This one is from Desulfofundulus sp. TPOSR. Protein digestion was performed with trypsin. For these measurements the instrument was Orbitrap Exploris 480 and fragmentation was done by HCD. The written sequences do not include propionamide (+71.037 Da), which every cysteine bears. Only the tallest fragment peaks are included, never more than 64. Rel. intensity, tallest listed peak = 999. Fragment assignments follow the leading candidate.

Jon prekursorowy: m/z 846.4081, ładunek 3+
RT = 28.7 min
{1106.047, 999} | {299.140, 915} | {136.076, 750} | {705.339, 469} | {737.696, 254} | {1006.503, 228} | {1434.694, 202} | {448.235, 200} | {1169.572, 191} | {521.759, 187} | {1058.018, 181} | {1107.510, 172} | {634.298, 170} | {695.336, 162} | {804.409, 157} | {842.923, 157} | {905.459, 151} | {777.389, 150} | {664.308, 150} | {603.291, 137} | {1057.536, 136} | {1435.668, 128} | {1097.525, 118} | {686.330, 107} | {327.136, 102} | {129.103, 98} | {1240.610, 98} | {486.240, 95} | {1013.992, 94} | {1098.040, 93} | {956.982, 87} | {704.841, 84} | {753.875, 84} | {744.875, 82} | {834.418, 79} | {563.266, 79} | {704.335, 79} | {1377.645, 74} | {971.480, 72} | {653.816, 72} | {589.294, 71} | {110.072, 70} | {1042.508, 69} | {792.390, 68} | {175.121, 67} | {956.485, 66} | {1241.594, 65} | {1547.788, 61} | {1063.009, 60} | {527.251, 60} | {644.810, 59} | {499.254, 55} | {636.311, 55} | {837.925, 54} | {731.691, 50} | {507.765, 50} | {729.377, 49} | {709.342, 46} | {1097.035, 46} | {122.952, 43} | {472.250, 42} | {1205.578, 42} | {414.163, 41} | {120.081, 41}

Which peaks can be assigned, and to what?
110.072 immonium H; 136.076 immonium Y; 175.121 y1+; 299.140 a2+; 327.136 b2+; 414.163 int(PSDN); 448.235 y4+; 527.251 int(PSDNL); 563.266 y5+; 634.298 y6+; 664.308 int(PSDNLH); 705.339 y7+; 709.342 y14-NH3++; 737.696 y21+++; 804.409 y8+; 834.418 y16-NH3++; 842.923 y16++; 905.459 y9+; 956.485 y18++; 956.982 y18++ 13C; 1006.503 y10+; 1013.992 y19++; 1097.035 y21-H2O++; 1097.525 y21-NH3++; 1106.047 y21++; 1169.572 y11+; 1240.610 y12+; 1434.694 y14+; 1547.788 y15+

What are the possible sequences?
1. YYPSDNLHIGHAYTTVAADAMAR [99%]